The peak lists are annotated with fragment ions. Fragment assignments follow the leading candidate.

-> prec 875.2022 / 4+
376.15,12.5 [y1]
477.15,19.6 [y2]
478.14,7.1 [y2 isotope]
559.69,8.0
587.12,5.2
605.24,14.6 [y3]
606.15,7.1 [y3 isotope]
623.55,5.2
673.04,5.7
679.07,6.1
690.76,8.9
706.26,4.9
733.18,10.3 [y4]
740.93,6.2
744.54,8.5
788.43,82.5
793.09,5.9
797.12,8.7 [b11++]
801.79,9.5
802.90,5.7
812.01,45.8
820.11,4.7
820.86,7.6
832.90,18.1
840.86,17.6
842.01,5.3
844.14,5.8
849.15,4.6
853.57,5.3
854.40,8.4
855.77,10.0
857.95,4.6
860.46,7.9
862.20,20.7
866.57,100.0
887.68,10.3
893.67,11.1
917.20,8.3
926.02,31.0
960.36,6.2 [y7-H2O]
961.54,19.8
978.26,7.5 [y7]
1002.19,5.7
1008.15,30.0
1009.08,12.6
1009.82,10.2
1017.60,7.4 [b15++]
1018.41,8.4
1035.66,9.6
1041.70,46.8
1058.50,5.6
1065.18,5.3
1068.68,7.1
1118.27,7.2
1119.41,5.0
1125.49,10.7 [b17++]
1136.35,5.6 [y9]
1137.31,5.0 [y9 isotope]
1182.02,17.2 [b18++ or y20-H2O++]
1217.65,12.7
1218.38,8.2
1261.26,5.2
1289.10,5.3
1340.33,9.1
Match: (tmt)-RNENC(cam)TLQFEAAWALTNIASGTSQQTK(tmt)
Confidence in the match: near certain
Monoisotopic mass: 3496.7775 Da | Bond coverage: 9 of 26 | Protein's organism: Mus musculus

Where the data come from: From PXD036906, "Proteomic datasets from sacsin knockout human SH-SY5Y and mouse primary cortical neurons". Sample species: Mus musculus. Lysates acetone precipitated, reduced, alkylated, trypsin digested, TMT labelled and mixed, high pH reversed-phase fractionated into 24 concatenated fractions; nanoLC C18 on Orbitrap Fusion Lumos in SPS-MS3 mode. The protease used was trypsin. The fragments were produced by CID. Low-resolution MS/MS; allow 0.5 m/z on fragment masses.